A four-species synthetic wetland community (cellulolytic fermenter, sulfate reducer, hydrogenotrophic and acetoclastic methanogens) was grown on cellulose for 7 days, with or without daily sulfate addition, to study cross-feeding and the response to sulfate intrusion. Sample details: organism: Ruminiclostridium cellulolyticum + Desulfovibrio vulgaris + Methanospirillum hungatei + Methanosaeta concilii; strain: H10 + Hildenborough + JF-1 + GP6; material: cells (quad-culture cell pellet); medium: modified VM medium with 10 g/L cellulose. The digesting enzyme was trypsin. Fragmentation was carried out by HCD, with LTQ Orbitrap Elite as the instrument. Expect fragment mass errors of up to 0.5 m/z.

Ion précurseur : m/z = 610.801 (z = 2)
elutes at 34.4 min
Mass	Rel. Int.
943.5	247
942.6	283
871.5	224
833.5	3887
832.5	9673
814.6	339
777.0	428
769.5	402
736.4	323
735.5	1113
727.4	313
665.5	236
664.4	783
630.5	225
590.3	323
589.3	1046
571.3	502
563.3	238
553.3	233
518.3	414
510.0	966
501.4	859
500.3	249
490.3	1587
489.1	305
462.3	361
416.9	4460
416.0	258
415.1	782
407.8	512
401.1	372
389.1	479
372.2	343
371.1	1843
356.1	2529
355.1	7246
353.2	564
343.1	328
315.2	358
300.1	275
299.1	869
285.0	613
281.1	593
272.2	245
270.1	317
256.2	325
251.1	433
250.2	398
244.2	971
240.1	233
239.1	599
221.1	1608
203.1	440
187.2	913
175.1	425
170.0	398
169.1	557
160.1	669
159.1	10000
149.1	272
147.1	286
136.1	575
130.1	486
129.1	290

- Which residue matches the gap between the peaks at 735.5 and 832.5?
  Gap of 97.0 observed, consistent with residue mass 97.1 for proline (P).

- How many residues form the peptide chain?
  Residues: 11.

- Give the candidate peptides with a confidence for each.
  DSWPATTFAPK 0.99

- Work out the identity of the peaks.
  159.1: immonium W
832.5: y8
416.9: y8++
833.5: y8 13C
371.1: b3-H2O
735.5: y7
244.2: y2
510.0: y9++
664.4: y6
130.1: y1-NH3
389.1: b3
203.1: b2
175.1: a2
462.3: y4
315.2: y3
372.2: b3-H2O 13C
814.6: y8-H2O
736.4: y7 13C
129.1: y1-H2O
147.1: y1
563.3: y5
665.5: y6 13C

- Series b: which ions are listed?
  b2 and b3.

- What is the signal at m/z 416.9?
  m/z 416.9 is y8++: the last 8 residues (PATTFAPK), charge 2+.

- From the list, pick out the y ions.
  y1, y2, y3, y4, y5, y6, y7, y8 and y9.